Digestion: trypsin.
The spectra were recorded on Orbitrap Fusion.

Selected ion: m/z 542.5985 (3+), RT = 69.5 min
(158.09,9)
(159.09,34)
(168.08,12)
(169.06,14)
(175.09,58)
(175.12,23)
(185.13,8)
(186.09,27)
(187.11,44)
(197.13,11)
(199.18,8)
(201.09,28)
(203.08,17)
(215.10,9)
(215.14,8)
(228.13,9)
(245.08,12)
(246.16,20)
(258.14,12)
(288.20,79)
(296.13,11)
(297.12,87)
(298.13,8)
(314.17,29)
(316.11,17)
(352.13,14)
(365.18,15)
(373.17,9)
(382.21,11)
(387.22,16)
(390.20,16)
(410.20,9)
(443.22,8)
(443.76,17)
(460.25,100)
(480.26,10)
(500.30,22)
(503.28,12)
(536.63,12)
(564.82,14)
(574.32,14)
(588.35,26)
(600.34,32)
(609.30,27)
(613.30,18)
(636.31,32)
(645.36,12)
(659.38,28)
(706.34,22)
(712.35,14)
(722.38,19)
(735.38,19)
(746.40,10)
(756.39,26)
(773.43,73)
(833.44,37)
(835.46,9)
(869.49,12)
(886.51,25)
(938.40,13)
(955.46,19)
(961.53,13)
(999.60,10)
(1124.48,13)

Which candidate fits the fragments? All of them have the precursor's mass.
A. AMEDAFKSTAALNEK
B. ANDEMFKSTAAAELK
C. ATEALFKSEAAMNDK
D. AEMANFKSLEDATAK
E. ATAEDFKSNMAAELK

AMEDAFKSTAALNEK, labeled A. The number of matched b and y ions is 9 for A, 1 for B, 1 for C, 1 for D and 1 for E.

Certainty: 99%
Peaks accounted for:
mz,ion
390.20,y3
503.28,y4
574.32,y5
645.36,y6
746.40,y7
833.44,y8
961.53,y9
712.35,y13^2
203.08,b2
258.14,y2-H2O
373.17,y3-NH3
175.09,a2
Probable co-eluting peptide: QGQIAELINAKPTSR/3 at m/z 542.64, with y1 175.12, b2 186.09, y4 460.25, y5 588.35, y6 659.38, y7 773.43, y8 886.51, y9 999.60